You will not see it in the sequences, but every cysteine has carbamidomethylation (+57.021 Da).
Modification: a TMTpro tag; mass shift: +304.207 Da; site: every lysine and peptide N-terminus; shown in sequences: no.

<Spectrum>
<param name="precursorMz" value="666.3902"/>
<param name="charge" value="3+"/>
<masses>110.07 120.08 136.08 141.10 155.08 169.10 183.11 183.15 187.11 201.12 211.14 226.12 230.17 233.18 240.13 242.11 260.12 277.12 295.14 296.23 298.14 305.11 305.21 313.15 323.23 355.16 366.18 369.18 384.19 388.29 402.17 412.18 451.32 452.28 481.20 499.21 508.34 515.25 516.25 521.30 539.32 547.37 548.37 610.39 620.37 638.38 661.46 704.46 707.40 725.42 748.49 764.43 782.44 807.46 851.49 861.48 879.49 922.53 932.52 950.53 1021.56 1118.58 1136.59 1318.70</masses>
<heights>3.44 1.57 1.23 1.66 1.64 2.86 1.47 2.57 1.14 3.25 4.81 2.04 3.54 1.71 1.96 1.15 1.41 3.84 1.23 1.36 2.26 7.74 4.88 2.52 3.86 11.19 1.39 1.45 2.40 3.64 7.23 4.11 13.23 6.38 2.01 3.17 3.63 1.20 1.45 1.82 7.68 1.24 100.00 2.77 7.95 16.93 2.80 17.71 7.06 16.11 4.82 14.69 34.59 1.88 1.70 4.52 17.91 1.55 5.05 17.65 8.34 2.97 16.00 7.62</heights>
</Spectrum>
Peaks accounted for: 451.32 [y1] | 548.37 [y2] | 661.46 [y3] | 748.49 [y4] | 452.28 [b1] | 539.32 [b2] | 638.38 [b3] | 725.42 [b4] | 782.44 [b5] | 879.49 [b6] | 950.53 [b7] | 1021.56 [b8] | 1136.59 [b9] | 521.30 [b2-H2O] | 620.37 [b3-H2O] | 707.40 [b4-H2O] | 764.43 [b5-H2O] | 861.48 [b6-H2O] | 932.52 [b7-H2O] | 1118.58 [b9-H2O] | 1318.70 [b11-H2O] | 610.39 [a3] | 851.49 [a6] | 922.53 [a7] | 141.10 [int(PA-CO)] | 155.08 [int(GP)] | 169.10 [int(PA)] | 183.11 [int(IS-H2O)] | 183.15 [int(IP-CO)] | 187.11 [int(SV)] | 201.12 [int(IS)] | 211.14 [int(IP)] | 226.12 [int(GPA)] | 240.13 [int(PAA)] | 242.11 [int(SGP)] | 313.15 [int(SGPA)] | 355.16 [int(PAAD)] | 120.08 [imm(F)] | 305.21 [tag ion]
Interpretation: FSVSGPAADISIPK (0.99)
Elemental formula: C79[13C]14H151N17[15N]4O26; Calculated mass: 1996.1490 Da; From protein: Neuroblast differentiation-associated protein AHNAK-like (LOC103049786, A0A9F3QUL8); Location: 450-463; Organism: Python bivittatus; Precursor neutral mass: 1996.149 Da; Residues the ladder does not order: none

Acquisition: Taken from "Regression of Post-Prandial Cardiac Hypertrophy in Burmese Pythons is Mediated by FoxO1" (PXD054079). Organism(s): Python bivittatus. Experimental condition: material: heart ventricle tissue; mixed: pooled feeding timepoints (TMT multiplex). Protease for the digest: trypsin. What were the spectra measured on? Q Exactive HF-X. Fragments with a clear isotope pattern were recalculated as singly charged ions.